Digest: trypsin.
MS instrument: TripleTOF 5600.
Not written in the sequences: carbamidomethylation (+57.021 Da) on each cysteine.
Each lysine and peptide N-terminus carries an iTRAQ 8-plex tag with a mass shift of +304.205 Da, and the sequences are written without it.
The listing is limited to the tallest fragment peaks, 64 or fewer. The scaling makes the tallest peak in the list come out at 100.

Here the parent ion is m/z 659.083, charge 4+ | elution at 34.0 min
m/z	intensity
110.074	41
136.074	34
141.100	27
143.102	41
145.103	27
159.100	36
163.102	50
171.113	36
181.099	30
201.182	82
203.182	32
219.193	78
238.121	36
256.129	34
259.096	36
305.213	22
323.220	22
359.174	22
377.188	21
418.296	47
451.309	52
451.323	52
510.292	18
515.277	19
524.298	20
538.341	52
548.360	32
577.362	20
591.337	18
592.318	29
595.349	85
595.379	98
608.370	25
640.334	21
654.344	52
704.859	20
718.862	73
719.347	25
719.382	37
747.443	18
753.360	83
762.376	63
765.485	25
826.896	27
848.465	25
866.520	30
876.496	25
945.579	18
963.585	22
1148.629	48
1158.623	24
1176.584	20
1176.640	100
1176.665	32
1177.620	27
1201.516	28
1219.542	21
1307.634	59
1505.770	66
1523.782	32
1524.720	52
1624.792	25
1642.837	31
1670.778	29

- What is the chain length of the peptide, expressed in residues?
  The peptide has 19 residues.

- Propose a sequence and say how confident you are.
  FRPPSASEMESFPTGLGSK
Reliability: 0.99

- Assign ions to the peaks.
  y1 (451.323); y2 (538.341); y3 (595.379); y5 (765.485); y6 (866.520); y7 (963.585); b2 (608.370); b7 2+ (524.298); b8 (1176.640); b9 2+ (654.344); b10 2+ (718.862); b11 2+ (762.376); y3-H2O (577.362); y7-H2O (945.579); b8-H2O (1158.623); b11-H2O 2+ (753.360); b12-H2O 2+ (826.896); int(PSA-H2O) (238.121); int(PSA) (256.129); cleaved tag (305.213)

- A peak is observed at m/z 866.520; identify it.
  The annotation at m/z 866.520 is y6, which stands for the last 6 residues (TGLGSK), charge 1+.

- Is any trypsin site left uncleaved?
  Missed sites: 0.

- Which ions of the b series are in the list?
  b2, b7, b8, b9, b10 and b11.

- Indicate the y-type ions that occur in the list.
  y1, y2, y3, y5, y6 and y7.